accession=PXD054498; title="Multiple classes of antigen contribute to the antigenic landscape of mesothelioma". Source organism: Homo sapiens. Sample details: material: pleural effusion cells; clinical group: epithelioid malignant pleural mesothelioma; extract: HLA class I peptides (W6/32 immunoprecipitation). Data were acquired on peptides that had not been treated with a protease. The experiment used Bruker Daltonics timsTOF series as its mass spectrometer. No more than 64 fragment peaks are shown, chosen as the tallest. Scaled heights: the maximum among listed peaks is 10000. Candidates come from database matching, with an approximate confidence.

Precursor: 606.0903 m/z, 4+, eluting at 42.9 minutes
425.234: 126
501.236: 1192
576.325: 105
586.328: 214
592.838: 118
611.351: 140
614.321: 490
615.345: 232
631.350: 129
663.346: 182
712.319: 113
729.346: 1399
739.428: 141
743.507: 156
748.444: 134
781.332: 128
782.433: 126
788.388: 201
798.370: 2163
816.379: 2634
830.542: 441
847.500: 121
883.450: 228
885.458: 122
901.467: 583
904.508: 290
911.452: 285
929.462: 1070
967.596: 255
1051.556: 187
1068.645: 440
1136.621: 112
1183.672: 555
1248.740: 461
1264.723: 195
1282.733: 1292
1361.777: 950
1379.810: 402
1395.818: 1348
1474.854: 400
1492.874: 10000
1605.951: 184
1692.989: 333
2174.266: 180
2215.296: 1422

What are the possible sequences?
1) RETNLDSLPLVDTHSKRTLLI, probability 0.99

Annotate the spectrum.
y13 1492.874; b7 816.379; b7-H2O 798.370; b6 729.346; y12 1395.818; y11 1282.733; b4 501.236; b8 929.462; a8 901.467; y10 1183.672; b5 614.321; y7 830.542; y9 1068.645; y13-H2O 1474.854; y15 1692.989; y16++ 904.508; b8-H2O 911.452; y8 967.596; a5 586.328; a7 788.388; y11-H2O 1264.723; y14 1605.951; internal-PLVDTH 663.346; y6 743.507; internal-PLVD 425.234; b6-NH3 712.319; b20-H2O++ 1136.621

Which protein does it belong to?
Vimentin (VIM, P08670), residues 424 to 444.